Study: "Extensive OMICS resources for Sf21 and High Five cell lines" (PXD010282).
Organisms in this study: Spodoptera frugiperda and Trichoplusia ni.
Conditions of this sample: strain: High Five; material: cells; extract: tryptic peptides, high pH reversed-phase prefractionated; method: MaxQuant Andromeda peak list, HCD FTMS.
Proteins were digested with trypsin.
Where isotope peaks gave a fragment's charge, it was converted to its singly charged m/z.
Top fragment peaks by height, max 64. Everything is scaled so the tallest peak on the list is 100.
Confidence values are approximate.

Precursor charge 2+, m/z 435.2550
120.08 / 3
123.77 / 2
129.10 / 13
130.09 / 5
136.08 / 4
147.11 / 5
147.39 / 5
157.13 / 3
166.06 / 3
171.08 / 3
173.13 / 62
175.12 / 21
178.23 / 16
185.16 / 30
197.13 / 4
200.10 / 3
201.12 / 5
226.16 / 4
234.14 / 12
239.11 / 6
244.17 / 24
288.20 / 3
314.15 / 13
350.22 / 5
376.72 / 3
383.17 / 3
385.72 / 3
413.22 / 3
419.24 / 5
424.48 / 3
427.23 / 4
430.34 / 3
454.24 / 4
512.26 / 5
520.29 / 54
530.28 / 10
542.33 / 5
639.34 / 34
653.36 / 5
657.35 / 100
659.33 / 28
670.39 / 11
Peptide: VIHTMIR [secure, 99%]
Modified residues: none | Backbone bonds with an ion: 6 of 6 | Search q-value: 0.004
Peak labels:
y1 +R: 175.12
y2 +I: 288.20
y3 +M: 419.24
y4 +T: 520.29
y5 +H: 657.35
y6^2+ +I: 385.72
b3 +VIH: 350.22
y5-18: 639.34
a2: 185.16
int. HT: 239.11